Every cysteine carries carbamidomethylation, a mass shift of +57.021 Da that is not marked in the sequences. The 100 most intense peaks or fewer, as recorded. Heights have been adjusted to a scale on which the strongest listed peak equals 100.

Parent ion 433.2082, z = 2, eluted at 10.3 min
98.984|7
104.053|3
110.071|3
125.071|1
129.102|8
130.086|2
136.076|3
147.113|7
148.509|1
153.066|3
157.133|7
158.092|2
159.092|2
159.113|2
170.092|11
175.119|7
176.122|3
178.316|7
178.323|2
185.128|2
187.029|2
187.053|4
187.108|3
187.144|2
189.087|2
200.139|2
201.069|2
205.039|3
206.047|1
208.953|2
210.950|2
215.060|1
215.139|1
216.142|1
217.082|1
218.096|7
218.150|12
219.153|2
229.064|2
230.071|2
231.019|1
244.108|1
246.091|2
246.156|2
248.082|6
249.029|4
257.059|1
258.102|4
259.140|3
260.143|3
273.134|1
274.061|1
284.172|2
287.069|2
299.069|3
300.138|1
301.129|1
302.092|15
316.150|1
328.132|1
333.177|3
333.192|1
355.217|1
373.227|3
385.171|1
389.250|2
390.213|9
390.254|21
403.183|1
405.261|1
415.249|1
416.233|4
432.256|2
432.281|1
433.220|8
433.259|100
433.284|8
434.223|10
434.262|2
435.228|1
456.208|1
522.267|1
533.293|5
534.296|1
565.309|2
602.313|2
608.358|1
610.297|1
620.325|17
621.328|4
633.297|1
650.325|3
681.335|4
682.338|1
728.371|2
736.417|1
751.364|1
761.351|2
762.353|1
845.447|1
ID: NMSVTDAK
ID confidence: firm
Also possible: n/a
Molecular formula: C34H60N10O14S
Backbone bonds with an ion: 6 of 7
Measured neutral mass: 864.402 Da
Stretches of unproven order: V4-T5
Peaks accounted for:
- immonium M, 104.053
- y1-H2O, 129.102
- y1-NH3, 130.086
- y1, 147.113
- y2-H2O, 200.139
- a2, 218.096
- y2, 218.150
- y2 iso1, 219.153
- b2-NH3, 229.064
- b2, 246.091
- y3-NH3, 316.150
- y3, 333.177
- SVTD internal, 403.183
- y5, 533.293
- y5 iso1, 534.296
- y6-H2O, 602.313
- y6, 620.325
- y6 iso1, 621.328
- y7, 751.364

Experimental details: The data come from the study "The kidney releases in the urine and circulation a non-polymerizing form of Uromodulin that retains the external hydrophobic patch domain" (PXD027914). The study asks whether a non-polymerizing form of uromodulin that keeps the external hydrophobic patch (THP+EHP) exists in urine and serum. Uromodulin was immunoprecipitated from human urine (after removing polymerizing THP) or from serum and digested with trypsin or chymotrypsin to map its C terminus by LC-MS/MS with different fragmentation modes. The sample: organism: Homo sapiens; method: Orbitrap Fusion Lumos, trypsin digest, EThcD. Digestion protease: trypsin. Fragmented using HCD.